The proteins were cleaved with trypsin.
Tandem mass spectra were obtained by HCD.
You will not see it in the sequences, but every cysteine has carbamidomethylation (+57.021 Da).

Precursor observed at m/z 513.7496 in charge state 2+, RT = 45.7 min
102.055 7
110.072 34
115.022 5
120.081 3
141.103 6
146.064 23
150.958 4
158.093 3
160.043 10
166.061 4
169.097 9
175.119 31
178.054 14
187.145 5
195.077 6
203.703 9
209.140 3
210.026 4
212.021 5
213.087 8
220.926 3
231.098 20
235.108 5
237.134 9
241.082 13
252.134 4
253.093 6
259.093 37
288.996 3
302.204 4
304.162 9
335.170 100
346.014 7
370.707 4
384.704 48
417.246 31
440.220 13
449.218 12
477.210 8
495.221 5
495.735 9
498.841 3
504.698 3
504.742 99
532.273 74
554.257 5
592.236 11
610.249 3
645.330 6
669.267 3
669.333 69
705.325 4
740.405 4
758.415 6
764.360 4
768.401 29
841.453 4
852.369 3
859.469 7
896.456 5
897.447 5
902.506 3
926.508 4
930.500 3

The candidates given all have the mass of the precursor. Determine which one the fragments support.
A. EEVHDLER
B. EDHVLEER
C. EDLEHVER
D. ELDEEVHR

Result: A, EEVHDLER. Match counts for b and y ions: 13 for A, 5 for B, 7 for C and 6 for D.

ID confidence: 99%
Peak annotations: y1 (175.119) | y2 (304.162) | y3 (417.246) | y4 (532.273) | y5 (669.333) | y5++ (335.170) | y6 (768.401) | y6++ (384.704) | y7 (897.447) | b2 (259.093) | b4 (495.221) | b5 (610.249) | b7 (852.369) | y1-NH3 (158.093) | y7-H2O++ (440.220) | b2-H2O (241.082) | b4-H2O (477.210) | b5-H2O (592.236) | b6-H2O (705.325) | a1 (102.055) | a2 (231.098) | p-H2O++ (504.742) | int(VH-CO) (209.140) | int(VH) (237.134) | int(HD) (253.093) | imm(H) (110.072)